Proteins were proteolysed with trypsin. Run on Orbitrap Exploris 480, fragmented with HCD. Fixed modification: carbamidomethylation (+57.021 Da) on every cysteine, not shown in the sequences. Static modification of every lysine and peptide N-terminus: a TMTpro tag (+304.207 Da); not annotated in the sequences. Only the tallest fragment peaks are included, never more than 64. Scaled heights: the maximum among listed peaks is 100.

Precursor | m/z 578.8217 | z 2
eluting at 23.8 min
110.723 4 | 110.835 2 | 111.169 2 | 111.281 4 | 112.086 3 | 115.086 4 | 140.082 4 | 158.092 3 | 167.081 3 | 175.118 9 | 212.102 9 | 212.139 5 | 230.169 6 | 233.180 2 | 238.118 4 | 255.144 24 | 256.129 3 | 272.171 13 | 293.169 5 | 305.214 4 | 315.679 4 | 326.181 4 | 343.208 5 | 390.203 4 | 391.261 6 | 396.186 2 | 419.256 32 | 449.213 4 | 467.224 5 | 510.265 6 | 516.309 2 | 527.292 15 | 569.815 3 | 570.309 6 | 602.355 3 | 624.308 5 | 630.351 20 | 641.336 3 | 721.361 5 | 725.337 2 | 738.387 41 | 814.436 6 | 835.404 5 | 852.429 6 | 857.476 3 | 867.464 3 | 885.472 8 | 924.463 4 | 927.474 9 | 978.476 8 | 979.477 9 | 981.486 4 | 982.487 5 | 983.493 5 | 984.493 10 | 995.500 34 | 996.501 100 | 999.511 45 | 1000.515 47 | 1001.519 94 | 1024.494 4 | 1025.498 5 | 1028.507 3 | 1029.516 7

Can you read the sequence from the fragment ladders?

In neutral form, the 2+ precursor at m/z 578.8217 has a mass of 1155.629 Da.

We read the y series from the C-terminus, starting from water plus a proton (19.018):
y1 175.118: +156.100 = R
y2 272.171: +97.053 = P
y3 343.208: +71.037 = A
y5 527.292: +184.084 = a gap (could be P + S, in either order)
y6 641.336: +114.044 = N
y7 738.387: +97.051 = P
From the final y ion to the full peptide (MH+): 418.25 = N with the terminal +304.21

We read the b series from the N-terminus, starting from a proton (1.007):
b1 419.256: +418.249 = N with the terminal +304.21
b2 516.309: +97.053 = P
b3 630.351: +114.042 = N
b5 814.436: +184.085 = a gap (could be P + S, in either order)
b6 885.472: +71.036 = A
Whole peptide (MH+, less water) minus the last b ion: 253.15 = a gap (could be P + R, in either order)

Partial sequence: NPN[184.085]APR.

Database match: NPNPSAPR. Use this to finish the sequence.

184.085 Da is PS, whose residues add up to 184.085.
Calculated mass 1155.632 Da; observed 1155.629 Da.

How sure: very high, 99%
Peak assignments:
| m/z | ion |
|---|---|
| 112.086 | immonium R-NH3 |
| 158.092 | y1-NH3 |
| 175.118 | y1 |
| 238.118 | internal PSA-H2O |
| 255.144 | y2-NH3 |
| 256.129 | internal PSA |
| 272.171 | y2 |
| 305.214 | tag ion |
| 326.181 | y3-NH3 |
| 343.208 | y3 |
| 391.261 | a1 |
| 396.186 | internal PNPS |
| 419.256 | b1 |
| 467.224 | internal PNPSA |
| 510.265 | y5-NH3 |
| 516.309 | b2 |
| 527.292 | y5 |
| 569.815 | precursor-H2O(2+) |
| 570.309 | precursor-NH3(2+) |
| 602.355 | a3 |
| 624.308 | y6-NH3 |
| 630.351 | b3 |
| 641.336 | y6 |
| 721.361 | y7-NH3 |
| 738.387 | y7 |
| 814.436 | b5 |
| 857.476 | a6 |
| 867.464 | b6-H2O |
| 885.472 | b6 |